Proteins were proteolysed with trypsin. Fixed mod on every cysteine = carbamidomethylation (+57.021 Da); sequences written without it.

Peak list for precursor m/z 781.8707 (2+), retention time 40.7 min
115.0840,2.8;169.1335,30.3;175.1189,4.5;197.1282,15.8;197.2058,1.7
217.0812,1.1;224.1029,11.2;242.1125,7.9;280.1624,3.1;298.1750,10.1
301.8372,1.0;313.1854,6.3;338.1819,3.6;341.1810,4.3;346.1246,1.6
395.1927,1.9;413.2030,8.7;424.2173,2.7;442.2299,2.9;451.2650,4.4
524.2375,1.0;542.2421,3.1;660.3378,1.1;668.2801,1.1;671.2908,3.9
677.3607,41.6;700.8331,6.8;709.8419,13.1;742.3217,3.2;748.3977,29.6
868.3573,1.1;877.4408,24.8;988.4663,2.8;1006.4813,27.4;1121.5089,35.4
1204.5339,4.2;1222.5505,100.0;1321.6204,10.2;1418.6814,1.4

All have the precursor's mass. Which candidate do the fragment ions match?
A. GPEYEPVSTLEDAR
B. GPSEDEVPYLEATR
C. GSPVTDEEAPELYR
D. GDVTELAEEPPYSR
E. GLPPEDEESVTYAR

Candidate C: GSPVTDEEAPELYR. Count of matched b and y ions: 1 for A, 3 for B, 15 for C, 1 for D and 2 for E.

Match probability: 99%
Peak identities: 175.1189 -> y1; 338.1819 -> y2; 451.2650 -> y3; 677.3607 -> y5; 748.3977 -> y6; 877.4408 -> y7; 1006.4813 -> y8; 1121.5089 -> y9; 1222.5505 -> y10; 1321.6204 -> y11; 1418.6814 -> y12; 709.8419 -> y12^2; 242.1125 -> b3; 341.1810 -> b4; 442.2299 -> b5; 660.3378 -> y5-17; 988.4663 -> y8-18; 700.8331 -> y12-18^2; 224.1029 -> b3-18; 424.2173 -> b5-18; 313.1854 -> a4; 169.1335 -> int(PV-28); 197.1282 -> int(PV); 217.0812 -> int(TD); 280.1624 -> int(PVT-18); 298.1750 -> int(PVT); 346.1246 -> int(TDE); 413.2030 -> int(PVTD); 542.2421 -> int(PVTDE); 671.2908 -> int(PVTDEE)